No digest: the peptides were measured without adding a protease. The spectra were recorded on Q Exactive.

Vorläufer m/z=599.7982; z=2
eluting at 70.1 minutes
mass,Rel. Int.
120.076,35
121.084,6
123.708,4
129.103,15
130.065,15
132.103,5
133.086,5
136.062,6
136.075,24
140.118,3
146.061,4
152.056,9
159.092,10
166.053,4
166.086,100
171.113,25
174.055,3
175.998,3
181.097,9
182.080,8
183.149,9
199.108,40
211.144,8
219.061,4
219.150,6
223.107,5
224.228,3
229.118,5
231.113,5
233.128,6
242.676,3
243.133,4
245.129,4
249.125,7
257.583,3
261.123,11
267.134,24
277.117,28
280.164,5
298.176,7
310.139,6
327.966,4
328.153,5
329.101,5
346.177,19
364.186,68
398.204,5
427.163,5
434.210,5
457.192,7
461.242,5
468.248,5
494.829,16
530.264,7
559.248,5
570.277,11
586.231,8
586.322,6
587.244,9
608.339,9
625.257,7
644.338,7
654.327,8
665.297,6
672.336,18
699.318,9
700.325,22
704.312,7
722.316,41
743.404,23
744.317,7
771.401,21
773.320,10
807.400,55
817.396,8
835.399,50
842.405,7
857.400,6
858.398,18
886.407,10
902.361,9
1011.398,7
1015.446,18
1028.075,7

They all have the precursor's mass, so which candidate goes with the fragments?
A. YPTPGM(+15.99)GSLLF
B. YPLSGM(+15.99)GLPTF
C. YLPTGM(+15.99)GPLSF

Result: B, YPLSGM(+15.99)GLPTF. Count of matched b and y ions: 2 for A, 8 for B and 1 for C.

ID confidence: 0.99
Peaks accounted for: imm. Y (136.08), y1 (166.09), a2 (233.13), y2-H2O (249.13), b2 (261.12), y2 (267.13), PLS-H2O internal (280.16), PLS internal (298.18), y3-H2O (346.18), y3 (364.19), b4 (461.24), b6 (665.30), b7-H2O (704.31), b7 (722.32), b8-CH4SO (771.40), b8-H2O (817.40), b8 (835.40)